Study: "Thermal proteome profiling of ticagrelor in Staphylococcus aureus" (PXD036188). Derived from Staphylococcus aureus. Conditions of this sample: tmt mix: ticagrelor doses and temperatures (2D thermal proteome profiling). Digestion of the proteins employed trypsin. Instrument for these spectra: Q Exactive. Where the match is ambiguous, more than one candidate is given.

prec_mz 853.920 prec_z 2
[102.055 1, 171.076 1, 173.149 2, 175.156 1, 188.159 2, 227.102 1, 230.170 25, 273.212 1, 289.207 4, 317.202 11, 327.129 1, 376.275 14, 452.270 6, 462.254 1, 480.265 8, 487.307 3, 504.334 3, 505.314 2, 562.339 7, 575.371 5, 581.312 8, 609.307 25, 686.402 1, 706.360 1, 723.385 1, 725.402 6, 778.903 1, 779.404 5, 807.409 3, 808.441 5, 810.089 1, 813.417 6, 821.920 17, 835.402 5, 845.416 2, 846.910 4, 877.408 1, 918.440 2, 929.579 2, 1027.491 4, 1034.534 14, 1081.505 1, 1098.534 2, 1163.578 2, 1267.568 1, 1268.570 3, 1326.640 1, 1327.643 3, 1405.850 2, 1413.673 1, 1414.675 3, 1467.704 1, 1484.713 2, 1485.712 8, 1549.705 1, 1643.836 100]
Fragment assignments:
| m/z | ion |
|---|---|
| 102.06 | immonium E |
| 230.17 | cleaved tag |
| 289.21 | a1 |
| 317.20 | b1 |
| 376.28 | y1 |
| 452.27 | a2 |
| 462.25 | b2-18 |
| 480.27 | b2 |
| 487.31 | y2-18 |
| 505.31 | y2 |
| 562.34 | y3 |
| 581.31 | a3 |
| 609.31 | b3 |
| 706.36 | b4 |
| 725.40 | y4 |
| 807.41 | a5 |
| 808.44 | y5-64 |
| 821.92 | p-64(2+) |
| 835.40 | b5 |
| 918.44 | b6-64 |
| 1034.53 | y7-64 |
| 1081.51 | y7-17 |
| 1098.53 | y7 |
| 1163.58 | y8-64 |
| 1267.57 | b9-64 |
| 1326.64 | y9-64 |
Peptide candidates:
1. [TMT6plex]-SYEPEM[Oxidation]YGEK[TMT6plex] - 0.99
PTMs: a TMT 6/10/11-plex tag on the N-terminus, oxidation on M6 and a TMT 6/10/11-plex tag on K10; Theoretical neutral mass: 1705.8275 Da; Explained intensity: 51%; Backbone bonds with an ion: 9 of 9; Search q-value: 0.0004; Protein: Acetyltransferase (ACR79_11400, X5DTL3); Protein positions: 139-148; Neutral mass: 1705.825 Da; Order not fixed by the main ion series: none